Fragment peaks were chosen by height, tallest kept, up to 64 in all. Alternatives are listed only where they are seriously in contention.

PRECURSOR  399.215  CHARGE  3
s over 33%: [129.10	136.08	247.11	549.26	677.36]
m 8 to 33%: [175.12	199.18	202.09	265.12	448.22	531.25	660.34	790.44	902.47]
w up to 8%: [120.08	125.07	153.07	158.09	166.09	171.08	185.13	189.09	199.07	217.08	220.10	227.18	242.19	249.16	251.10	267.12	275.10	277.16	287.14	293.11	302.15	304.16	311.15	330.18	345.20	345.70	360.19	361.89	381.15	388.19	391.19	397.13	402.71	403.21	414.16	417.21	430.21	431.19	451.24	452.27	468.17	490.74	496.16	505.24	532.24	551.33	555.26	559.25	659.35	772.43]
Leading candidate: EYLIKTGSER, 0.99
PTMs: none
Chemical formula: C52H86N14O18
Backbone bonds with an ion: 8 of 9
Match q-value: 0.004
Protein match: Epsin-1 (EPN1, Q9Y6I3)
Protein positions: 82-91
Species: Homo sapiens
Residues the ladder does not order: E1-Y2
Peak identities:
m/z 136.08: immonium Y
m/z 158.09: y1-17
m/z 175.12: y1
m/z 189.09: internal-SE-28
m/z 199.07: internal-SE-18
m/z 199.18: internal-LI-28
m/z 217.08: internal-SE
m/z 227.18: internal-LI
m/z 242.19: internal-IK
m/z 249.16: internal-YL-28
m/z 265.12: a2
m/z 275.10: b2-18
m/z 277.16: internal-YL
m/z 287.14: y2-17
m/z 293.11: b2
m/z 304.16: y2
m/z 330.18: y6-18^2
m/z 388.19: b3-18
m/z 391.19: y3
m/z 430.21: y4-18
m/z 431.19: y4-17
m/z 448.22: y4
m/z 452.27: y8^2
m/z 531.25: y5-18
m/z 532.24: y5-17
m/z 549.26: y5
m/z 659.35: y6-18
m/z 660.34: y6-17
m/z 677.36: y6
m/z 772.43: y7-18
m/z 790.44: y7

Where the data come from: In terms of species, the sample is from Homo sapiens. The sample: material: lung tumor tissue; clinical group: non-small cell lung carcinoma; extract: MHC class I immunoprecipitation (W6/32), eluted peptides. No enzymatic digestion preceded the measurement of these peptides. Data acquired on orbitrap.